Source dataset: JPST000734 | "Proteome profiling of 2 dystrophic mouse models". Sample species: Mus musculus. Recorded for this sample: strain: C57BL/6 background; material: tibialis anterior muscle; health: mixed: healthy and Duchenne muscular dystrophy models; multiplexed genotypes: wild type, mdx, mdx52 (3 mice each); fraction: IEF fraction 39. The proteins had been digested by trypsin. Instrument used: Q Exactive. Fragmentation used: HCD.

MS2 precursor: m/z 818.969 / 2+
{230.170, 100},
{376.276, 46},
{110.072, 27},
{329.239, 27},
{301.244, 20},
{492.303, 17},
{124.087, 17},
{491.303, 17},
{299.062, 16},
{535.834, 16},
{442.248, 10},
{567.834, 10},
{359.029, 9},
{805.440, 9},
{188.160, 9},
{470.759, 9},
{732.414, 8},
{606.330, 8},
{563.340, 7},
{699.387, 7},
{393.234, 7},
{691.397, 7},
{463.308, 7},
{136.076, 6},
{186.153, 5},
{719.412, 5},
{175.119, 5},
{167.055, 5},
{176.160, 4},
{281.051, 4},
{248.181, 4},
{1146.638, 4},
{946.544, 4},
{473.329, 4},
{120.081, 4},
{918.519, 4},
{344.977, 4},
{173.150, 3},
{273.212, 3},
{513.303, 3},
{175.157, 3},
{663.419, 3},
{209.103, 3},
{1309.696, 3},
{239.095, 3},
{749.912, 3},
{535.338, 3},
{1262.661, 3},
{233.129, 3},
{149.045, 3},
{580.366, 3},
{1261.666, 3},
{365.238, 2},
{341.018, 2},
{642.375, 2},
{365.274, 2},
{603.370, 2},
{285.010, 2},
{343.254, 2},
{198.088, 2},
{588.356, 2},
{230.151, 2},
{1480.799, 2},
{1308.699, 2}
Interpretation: (tmt)-VYAQNLIDDK(tmt) - near certain
Elemental formula: C68[13C]8H123N15[15N]2O22 | Calculated monoisotopic mass: 1635.9238 Da | Explained intensity: 54% | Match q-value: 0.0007 | Residues whose order the peaks leave open: none
Peaks accounted for: 136.076 = imm Y, 230.170 = tag ion, 301.244 = a1, 329.239 = b1, 376.276 = y1, 491.303 = y2, 492.303 = b2, 563.340 = b3, 606.330 = y3, 691.397 = b4, 719.412 = y4, 805.440 = b5, 918.519 = b6, 946.544 = y6, 1146.638 = b8, 1261.666 = b9, 1262.661 = b9 iso1, 1308.699 = y9, 1309.696 = y9 iso1